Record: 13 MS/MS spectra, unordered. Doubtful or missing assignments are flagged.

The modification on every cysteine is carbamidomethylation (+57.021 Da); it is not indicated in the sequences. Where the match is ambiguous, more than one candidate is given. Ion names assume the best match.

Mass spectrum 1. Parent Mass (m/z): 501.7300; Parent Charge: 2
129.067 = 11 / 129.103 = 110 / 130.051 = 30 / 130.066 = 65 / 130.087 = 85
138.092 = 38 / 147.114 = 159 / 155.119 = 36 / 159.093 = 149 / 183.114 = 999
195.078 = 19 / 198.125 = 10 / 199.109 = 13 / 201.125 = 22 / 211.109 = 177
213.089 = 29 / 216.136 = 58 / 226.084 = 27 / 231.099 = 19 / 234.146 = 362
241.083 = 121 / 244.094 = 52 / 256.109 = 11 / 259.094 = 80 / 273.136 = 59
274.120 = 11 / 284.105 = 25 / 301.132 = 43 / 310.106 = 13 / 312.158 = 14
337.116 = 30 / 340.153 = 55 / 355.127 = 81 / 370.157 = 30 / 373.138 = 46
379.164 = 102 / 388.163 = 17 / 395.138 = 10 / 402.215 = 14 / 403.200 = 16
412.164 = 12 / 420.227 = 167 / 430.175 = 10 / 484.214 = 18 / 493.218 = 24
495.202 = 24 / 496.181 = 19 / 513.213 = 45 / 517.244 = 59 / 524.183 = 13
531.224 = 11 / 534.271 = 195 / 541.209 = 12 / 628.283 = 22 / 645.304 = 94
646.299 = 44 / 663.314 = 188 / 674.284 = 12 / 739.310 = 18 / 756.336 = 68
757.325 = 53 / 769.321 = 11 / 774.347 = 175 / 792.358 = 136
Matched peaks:
mz,ion
147.114,y1
234.146,y2
420.227,y3
534.271,y4
663.314,y5
774.347,y6
340.153,b3
769.321,b6
129.103,y1-H2O
130.087,y1-NH3
216.136,y2-H2O
402.215,y3-H2O
403.200,y3-NH3
517.244,y4-NH3
645.304,y5-H2O
756.336,y6-H2O
757.325,y6-NH3
379.164,y6-NH3^2+
211.109,b2-H2O
201.125,a2
312.158,a3
493.218,parent-NH3^2+
213.089,int E[Dehydrated]E-CO
226.084,int EN-H2O
241.083,int E[Dehydrated]E
244.094,int EN
256.109,int WS-H2O
273.136,int NW-CO
274.120,int WS
301.132,int NW
337.116,int E[Dehydrated]EN-H2O
355.127,int E[Dehydrated]EN
388.163,int NWS
412.164,int ENW-H2O
430.175,int ENW
541.209,int E[Dehydrated]ENW
159.093,immonium W
Suggested sequence: EVE[Dehydrated]ENWSK (70%); or E[Dehydrated]VEENWSK (15%)
Same sequence; the site is what is uncertain.

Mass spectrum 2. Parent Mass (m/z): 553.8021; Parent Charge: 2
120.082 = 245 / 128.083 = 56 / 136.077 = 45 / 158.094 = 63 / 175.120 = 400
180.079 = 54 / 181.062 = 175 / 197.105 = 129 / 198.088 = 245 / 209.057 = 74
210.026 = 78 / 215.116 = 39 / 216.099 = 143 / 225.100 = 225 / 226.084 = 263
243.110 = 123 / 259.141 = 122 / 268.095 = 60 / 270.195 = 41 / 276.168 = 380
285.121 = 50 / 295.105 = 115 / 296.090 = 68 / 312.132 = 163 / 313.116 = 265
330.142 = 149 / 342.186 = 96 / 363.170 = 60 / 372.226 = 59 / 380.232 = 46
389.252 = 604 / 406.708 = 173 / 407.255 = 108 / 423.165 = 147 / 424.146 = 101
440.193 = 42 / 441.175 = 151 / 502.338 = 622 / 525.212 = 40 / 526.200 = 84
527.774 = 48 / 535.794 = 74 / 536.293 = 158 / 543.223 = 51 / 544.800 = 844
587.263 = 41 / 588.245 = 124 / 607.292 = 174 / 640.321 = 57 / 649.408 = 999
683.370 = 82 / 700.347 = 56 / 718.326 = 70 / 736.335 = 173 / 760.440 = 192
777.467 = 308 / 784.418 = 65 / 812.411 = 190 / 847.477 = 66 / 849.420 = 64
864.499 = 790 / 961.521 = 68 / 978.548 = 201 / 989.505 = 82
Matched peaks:
mz,ion
175.120,y1
276.168,y2
389.252,y3
502.338,y4
649.408,y5
777.467,y6
864.499,y7
978.548,y8
243.110,b2
330.142,b3
158.094,y1-NH3
259.141,y2-NH3
372.226,y3-NH3
760.440,y6-NH3
380.232,y6-H2O^2+
847.477,y7-NH3
961.521,y8-NH3
225.100,b2-H2O
226.084,b2-NH3
312.132,b3-H2O
313.116,b3-NH3
440.193,b4-H2O
441.175,b4-NH3
587.263,b5-H2O
588.245,b5-NH3
700.347,b6-H2O
215.116,a2
544.800,parent-H2O^2+
198.088,int SQ-H2O
216.099,int SQ
363.170,int SQF
120.082,immonium F
Suggested sequence: QNSQFLLTR (99%)

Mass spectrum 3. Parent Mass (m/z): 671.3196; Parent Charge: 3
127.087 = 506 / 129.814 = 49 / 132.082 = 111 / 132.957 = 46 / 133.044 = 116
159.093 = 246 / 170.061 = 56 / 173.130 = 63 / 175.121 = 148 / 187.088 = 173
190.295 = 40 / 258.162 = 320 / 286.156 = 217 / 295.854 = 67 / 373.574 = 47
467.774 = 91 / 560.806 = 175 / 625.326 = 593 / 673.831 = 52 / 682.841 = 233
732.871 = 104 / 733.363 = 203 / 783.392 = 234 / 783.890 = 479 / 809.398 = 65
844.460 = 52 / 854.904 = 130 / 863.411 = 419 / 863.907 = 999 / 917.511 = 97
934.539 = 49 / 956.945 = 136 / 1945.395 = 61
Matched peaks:
mz,ion
175.121,y1
934.539,y7
467.774,y7^2+
560.806,y9^2+
625.326,y10^2+
682.841,y11^2+
733.363,y12^2+
783.890,y13^2+
863.907,y14^2+
956.945,y15^2+
286.156,b2
917.511,y7-NH3
673.831,y11-H2O^2+
854.904,y14-H2O^2+
258.162,a2
133.044,immonium C(cam)
159.093,immonium W
Suggested sequence: VWCTTN[Deamidated]EGEPMRIVYR (99%)

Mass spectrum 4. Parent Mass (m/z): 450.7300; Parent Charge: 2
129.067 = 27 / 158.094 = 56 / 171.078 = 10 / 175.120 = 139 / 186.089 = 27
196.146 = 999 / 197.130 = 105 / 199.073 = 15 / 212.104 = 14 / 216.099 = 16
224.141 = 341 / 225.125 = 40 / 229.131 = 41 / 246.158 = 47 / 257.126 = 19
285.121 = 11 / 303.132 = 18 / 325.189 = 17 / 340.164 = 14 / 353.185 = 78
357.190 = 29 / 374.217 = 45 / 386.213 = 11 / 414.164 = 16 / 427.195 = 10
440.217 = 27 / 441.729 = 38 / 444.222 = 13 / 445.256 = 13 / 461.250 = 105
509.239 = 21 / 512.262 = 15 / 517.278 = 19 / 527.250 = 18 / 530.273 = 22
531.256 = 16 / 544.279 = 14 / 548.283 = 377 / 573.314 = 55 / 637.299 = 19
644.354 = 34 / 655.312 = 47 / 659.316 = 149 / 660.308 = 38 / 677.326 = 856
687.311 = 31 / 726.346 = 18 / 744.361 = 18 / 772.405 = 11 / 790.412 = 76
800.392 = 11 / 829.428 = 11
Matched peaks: nothing assigned
Suggested sequence: unassigned

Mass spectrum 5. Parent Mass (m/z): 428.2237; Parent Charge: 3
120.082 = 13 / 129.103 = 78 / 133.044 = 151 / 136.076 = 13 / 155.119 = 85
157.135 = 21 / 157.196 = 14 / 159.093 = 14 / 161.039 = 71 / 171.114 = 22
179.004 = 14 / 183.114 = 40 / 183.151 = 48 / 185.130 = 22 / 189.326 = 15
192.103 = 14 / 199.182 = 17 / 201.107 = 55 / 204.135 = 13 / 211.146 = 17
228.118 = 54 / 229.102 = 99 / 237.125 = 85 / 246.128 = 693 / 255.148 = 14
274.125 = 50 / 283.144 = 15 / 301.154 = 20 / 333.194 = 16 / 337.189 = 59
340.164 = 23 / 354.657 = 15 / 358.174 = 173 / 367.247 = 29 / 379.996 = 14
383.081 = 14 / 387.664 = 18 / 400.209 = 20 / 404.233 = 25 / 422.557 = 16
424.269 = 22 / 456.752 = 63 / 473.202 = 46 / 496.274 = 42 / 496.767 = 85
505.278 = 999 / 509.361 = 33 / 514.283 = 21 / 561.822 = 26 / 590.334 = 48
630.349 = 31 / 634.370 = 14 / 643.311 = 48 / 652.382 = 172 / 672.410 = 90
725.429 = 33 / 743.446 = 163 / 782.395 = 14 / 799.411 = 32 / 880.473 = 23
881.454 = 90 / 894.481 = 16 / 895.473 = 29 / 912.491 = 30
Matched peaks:
mz,ion
204.135,y2
301.154,y3
358.174,y4
473.202,y5
643.311,y7
799.411,y8
400.209,y8^2+
912.491,y9
456.752,y9^2+
505.278,y10^2+
337.189,y10^3+
561.822,y11^2+
274.125,b2
129.103,y1-H2O
283.144,y3-H2O
340.164,y4-H2O
894.481,y9-H2O
895.473,y9-NH3
496.274,y10-H2O^2+
496.767,y10-NH3^2+
133.044,a1
246.128,a2
171.114,int GI
183.151,int LP-CO
211.146,int LP
367.247,int PIR
424.269,int PIRG
652.382,int PIRGID
Suggested sequence: CLPIRGIDGN[Ammonia-loss]GK (75%)

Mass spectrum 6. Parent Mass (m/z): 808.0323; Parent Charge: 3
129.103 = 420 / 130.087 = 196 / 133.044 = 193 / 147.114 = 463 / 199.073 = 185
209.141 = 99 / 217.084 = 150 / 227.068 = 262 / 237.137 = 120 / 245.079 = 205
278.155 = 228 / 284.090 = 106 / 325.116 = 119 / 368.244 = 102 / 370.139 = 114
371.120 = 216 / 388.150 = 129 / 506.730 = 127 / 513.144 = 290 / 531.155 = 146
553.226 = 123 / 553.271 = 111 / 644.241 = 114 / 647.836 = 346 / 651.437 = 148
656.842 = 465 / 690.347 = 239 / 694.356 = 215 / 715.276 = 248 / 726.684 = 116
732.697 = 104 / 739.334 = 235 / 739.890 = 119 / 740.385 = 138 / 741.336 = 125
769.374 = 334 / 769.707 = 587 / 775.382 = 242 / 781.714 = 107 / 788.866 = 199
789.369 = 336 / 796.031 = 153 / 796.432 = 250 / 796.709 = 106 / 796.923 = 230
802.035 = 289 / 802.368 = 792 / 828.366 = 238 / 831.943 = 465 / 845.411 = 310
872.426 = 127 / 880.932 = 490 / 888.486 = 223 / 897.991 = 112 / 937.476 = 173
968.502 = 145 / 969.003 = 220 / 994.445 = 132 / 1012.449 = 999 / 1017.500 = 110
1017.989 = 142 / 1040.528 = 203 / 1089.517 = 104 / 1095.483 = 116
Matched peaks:
mz,ion
147.114,y1
278.155,y2
553.271,y5
741.336,y7
828.366,y8
1012.449,y10
506.730,y10^2+
739.334,y13^2+
788.866,y14^2+
845.411,y15^2+
880.932,y16^2+
937.476,y17^2+
1017.500,y18^2+
1089.517,y20^2+
726.684,y20^3+
245.079,b2
129.103,y1-H2O
130.087,y1-NH3
994.445,y10-H2O
1095.483,y11-H3PO4
690.347,y13-H3PO4^2+
739.890,y14-H3PO4^2+
796.432,y15-H3PO4^2+
831.943,y16-H3PO4^2+
872.426,y16-NH3^2+
888.486,y17-H3PO4^2+
968.502,y18-H3PO4^2+
1040.528,y20-H3PO4^2+
227.068,b2-H2O
284.090,b3-H2O
371.120,b4-H2O
531.155,b5-H2O
644.241,b6-H2O
715.276,b7-H2O
656.842,b12-H3PO4^2+
789.369,b14-NH3^2+
217.084,a2
775.382,parent-H3PO4^3+
802.035,parent-H2O^3+
802.368,parent-NH3^3+
133.044,immonium C(cam)
740.385,y14-H3PO4^2+ iso1
969.003,y18-H3PO4^2+ iso1
Suggested sequence: EDGSCLALVKRT[Phospho]PSSGMSSTMK (98%)

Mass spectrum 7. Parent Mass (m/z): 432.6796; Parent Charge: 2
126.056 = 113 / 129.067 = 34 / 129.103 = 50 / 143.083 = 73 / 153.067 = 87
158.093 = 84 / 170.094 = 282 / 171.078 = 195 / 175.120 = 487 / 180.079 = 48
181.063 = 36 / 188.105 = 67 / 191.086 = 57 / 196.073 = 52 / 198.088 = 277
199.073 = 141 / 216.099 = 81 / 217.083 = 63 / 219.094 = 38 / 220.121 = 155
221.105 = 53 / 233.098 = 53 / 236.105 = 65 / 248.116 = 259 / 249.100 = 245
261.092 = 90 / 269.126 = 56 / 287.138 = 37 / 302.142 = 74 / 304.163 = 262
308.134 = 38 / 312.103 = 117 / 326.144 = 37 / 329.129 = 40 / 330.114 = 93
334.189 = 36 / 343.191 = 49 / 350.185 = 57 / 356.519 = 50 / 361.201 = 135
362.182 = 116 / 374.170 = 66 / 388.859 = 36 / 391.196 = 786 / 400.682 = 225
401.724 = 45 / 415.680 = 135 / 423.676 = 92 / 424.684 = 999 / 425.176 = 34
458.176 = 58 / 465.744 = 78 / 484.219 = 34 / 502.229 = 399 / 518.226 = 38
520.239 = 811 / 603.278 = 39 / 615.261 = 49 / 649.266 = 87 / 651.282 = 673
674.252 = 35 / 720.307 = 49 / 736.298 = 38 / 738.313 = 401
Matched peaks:
mz,ion
175.120,y1
304.163,y2
391.196,y3
502.229,y4
649.266,y5
736.298,y6
216.099,b2
158.093,y1-NH3
287.138,y2-NH3
374.170,y3-NH3
484.219,y4-H2O
198.088,b2-H2O
199.073,b2-NH3
188.105,a2
400.682,parent-CH4SO^2+
423.676,parent-H2O^2+
Suggested sequence: QSM[Oxidation]E[Dehydrated]SER (85%)

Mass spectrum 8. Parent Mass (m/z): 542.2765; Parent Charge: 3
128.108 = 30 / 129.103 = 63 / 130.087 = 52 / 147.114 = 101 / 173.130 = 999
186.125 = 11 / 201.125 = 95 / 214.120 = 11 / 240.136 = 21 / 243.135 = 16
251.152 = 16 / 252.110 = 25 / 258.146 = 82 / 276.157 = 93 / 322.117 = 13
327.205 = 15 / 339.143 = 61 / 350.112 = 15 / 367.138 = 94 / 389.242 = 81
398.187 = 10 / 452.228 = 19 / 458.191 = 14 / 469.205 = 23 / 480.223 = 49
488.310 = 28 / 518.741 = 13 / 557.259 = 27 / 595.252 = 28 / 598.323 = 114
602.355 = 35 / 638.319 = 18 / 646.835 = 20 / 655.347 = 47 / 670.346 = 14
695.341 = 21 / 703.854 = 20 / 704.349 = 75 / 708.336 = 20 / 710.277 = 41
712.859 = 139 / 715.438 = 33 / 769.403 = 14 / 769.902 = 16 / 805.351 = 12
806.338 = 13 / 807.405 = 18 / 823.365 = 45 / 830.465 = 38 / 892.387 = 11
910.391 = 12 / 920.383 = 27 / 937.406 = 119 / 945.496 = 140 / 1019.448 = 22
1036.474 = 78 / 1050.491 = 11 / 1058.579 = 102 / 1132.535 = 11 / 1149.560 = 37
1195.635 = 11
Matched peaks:
mz,ion
147.114,y1
276.157,y2
389.242,y3
488.310,y4
602.355,y5
715.438,y6
830.465,y7
945.496,y8
1058.579,y9
1195.635,y10
598.323,y10^2+
655.347,y11^2+
712.859,y12^2+
769.403,y13^2+
201.125,b2
398.187,b7^2+
910.391,b8
129.103,y1-H2O
130.087,y1-NH3
258.146,y2-H2O
646.835,y11-NH3^2+
703.854,y12-H2O^2+
704.349,y12-NH3^2+
892.387,b8-H2O
173.130,a2
186.125,int NV-CO
214.120,int NV
243.135,int LE
251.152,int HL
252.110,int NH
327.205,int LNV
367.138,int N[Deamidated]NH
458.191,int DDLN
480.223,int LN[Deamidated]NH
769.902,y13^2+ iso1
Suggested sequence: SLN[Deamidated]NHLDDLNVLEK (90%); or SLNN[Deamidated]HLDDLNVLEK (10%)
Same sequence; the site is what is uncertain.

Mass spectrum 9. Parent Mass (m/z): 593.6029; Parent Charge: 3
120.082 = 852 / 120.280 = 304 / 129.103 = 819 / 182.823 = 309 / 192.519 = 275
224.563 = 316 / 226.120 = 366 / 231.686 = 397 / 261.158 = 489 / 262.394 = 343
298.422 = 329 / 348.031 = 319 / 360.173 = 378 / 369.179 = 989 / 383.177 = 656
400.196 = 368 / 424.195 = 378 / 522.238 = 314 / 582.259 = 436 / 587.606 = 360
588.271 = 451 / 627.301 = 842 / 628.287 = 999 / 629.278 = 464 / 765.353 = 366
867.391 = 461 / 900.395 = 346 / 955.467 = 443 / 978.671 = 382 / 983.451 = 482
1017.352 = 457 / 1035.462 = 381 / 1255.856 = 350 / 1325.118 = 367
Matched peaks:
mz,ion
261.158,y2
522.238,y4
867.391,y7
400.196,b3
628.287,b5
765.353,b6
383.177,b6^2+
983.451,b8
129.103,y1-H2O
587.606,parent-H2O^3+
120.082,immonium F
Suggested sequence: RQN[Deamidated]NNHFAHHTCNK (75%); or RQ[Deamidated]NNNHFAHHTCNK (10%); or RQNNN[Deamidated]HFAHHTCNK (10%); or RQNN[Deamidated]NHFAHHTCNK (5%)
Same sequence; the site is what is uncertain.

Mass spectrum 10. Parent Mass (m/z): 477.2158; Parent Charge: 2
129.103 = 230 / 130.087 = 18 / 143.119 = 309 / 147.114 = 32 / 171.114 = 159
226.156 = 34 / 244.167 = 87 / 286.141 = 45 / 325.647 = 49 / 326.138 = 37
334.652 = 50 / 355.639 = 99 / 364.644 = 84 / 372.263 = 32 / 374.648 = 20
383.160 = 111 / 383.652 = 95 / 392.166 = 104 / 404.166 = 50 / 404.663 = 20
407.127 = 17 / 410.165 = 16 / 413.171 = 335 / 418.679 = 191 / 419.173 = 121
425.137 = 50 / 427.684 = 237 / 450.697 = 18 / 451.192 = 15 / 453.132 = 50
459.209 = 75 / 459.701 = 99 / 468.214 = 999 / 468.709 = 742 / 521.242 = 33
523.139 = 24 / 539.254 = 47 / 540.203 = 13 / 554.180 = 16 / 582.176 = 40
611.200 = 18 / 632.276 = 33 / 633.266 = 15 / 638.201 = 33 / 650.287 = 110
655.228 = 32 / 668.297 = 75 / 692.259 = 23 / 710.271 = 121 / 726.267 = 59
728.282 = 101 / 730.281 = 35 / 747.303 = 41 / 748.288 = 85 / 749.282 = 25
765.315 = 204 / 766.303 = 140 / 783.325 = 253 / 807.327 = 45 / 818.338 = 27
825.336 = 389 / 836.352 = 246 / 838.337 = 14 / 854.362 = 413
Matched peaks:
mz,ion
147.114,y1
244.167,y2
372.263,y3
668.297,y5
334.652,y5^2+
783.325,y6
392.166,y6^2+
854.362,y7
427.684,y7^2+
171.114,b2
286.141,b3
453.132,b4
582.176,b5
710.271,b6
355.639,b6^2+
807.327,b7
404.166,b7^2+
129.103,y1-H2O
130.087,y1-NH3
226.156,y2-H2O
650.287,y5-H2O
325.647,y5-H2O^2+
326.138,y5-NH3^2+
765.315,y6-H2O
766.303,y6-NH3
383.160,y6-H2O^2+
383.652,y6-NH3^2+
836.352,y7-H2O
418.679,y7-H2O^2+
419.173,y7-NH3^2+
692.259,b6-H2O
143.119,a2
425.137,a4
554.180,a5
468.214,parent-H2O^2+
468.709,parent-NH3^2+
Suggested sequence: VADEEKPK with a calcium ion in place of two protons (+37.947 Da) (unlocalised) (90%)

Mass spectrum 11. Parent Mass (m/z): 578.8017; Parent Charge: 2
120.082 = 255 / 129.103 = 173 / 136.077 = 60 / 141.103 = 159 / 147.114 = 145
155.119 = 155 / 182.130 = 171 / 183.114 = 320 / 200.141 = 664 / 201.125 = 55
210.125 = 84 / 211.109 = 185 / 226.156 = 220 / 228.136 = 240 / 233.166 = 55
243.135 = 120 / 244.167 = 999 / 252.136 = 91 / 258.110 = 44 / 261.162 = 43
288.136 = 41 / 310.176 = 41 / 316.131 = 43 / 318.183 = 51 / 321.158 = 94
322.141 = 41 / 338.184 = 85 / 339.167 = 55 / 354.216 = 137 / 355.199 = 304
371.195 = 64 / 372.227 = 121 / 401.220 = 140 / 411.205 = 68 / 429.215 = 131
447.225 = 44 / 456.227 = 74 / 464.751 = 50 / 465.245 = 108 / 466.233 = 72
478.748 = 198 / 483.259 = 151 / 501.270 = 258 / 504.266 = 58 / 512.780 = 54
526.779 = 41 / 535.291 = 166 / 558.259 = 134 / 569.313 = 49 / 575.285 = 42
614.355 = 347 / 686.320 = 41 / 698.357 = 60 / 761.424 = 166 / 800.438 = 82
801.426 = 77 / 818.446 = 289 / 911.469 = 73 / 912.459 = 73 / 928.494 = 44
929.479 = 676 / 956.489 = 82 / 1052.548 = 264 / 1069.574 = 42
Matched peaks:
mz,ion
147.114,y1
244.167,y2
372.227,y3
501.270,y4
614.355,y5
761.424,y6
818.446,y7
929.479,y8
465.245,y8^2+
228.136,b2
339.167,b3
129.103,y1-H2O
226.156,y2-H2O
354.216,y3-H2O
355.199,y3-NH3
483.259,y4-H2O
800.438,y7-H2O
801.426,y7-NH3
911.469,y8-H2O
912.459,y8-NH3
512.780,y9-H2O^2+
210.125,b2-H2O
211.109,b2-NH3
321.158,b3-H2O
322.141,b3-NH3
200.141,a2
233.166,int FL-CO
243.135,int LE
258.110,int EQ
261.162,int FL
316.131,int Q[Ammonia-loss]GF
318.183,int GFL
371.195,int LEQ
429.215,int LQ[Ammonia-loss]GF
447.225,int GFLE
120.082,immonium F
Suggested sequence: NLQ[Ammonia-loss]GFLEQPK (75%)

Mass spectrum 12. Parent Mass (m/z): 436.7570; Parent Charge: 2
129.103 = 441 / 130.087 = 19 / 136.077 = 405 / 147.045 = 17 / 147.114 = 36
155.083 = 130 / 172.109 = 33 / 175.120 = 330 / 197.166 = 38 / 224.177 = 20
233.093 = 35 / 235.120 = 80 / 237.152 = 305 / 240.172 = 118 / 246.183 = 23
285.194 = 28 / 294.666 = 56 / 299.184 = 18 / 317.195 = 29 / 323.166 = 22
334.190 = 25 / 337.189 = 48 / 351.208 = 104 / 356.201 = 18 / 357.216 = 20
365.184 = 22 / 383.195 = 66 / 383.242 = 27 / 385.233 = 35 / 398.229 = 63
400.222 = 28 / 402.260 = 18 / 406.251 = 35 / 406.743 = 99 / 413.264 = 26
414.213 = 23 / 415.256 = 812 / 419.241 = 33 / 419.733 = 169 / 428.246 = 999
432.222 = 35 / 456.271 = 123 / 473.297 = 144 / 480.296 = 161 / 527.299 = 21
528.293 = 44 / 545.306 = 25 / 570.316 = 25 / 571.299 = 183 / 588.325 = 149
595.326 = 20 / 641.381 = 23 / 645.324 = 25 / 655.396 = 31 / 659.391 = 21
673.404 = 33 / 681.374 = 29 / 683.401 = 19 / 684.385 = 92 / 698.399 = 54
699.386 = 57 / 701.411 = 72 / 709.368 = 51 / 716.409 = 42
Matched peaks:
mz,ion
175.120,y1
402.260,y3
473.297,y4
237.152,y4^2+
588.325,y5
294.666,y5^2+
701.411,y6
351.208,y6^2+
172.109,b1
285.194,b2
400.222,b3
698.399,b6
385.233,y3-NH3
456.271,y4-NH3
570.316,y5-H2O
571.299,y5-NH3
683.401,y6-H2O
684.385,y6-NH3
383.195,b3-NH3
681.374,b6-NH3
428.246,parent-NH3^2+
299.184,int AAR
414.213,int DAAR
Suggested sequence: [Carbamyl]-KIDAARR (85%)

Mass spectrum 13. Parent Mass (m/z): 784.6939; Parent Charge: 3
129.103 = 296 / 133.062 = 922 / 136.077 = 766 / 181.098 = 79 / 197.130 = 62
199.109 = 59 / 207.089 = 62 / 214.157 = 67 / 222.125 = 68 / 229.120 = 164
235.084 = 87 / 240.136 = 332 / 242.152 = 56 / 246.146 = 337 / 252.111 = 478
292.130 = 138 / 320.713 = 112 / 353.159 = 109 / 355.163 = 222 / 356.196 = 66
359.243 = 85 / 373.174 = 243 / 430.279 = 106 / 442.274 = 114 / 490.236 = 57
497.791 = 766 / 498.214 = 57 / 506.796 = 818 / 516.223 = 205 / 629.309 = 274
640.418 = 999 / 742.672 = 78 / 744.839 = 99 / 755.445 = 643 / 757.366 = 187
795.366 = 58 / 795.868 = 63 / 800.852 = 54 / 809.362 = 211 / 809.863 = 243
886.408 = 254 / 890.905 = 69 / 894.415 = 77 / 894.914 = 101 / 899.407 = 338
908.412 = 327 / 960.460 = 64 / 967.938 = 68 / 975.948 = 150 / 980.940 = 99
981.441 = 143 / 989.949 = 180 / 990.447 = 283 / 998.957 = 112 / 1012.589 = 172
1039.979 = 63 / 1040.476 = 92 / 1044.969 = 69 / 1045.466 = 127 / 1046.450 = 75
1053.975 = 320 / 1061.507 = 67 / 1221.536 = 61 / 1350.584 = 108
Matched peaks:
mz,ion
133.062,y1
246.146,y2
252.111,b2
353.159,b3
516.223,b4
629.309,b5
757.366,b6
886.408,b7
1046.450,b8
744.839,b12^2+
809.362,b13^2+
908.412,b15^2+
989.949,b16^2+
1053.975,b17^2+
229.120,y2-NH3
356.196,y3-H2O
235.084,b2-NH3
498.214,b4-H2O
800.852,b13-NH3^2+
899.407,b15-H2O^2+
980.940,b16-H2O^2+
1044.969,b17-H2O^2+
1045.466,b17-NH3^2+
181.098,int PT-H2O
199.109,int PT
214.157,int LQ-CO
242.152,int LQ
292.130,int YQ
490.236,int PTYQ
136.077,immonium Y
809.863,b13^2+ iso1
981.441,b16-H2O^2+ iso1
990.447,b16^2+ iso1
Suggested sequence: HNTYLQECTGQREPTYQLN (99%)

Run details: The proteins had been digested by trypsin. Tandem mass spectra were obtained on Orbitrap Exploris 480 by means of HCD fragmentation.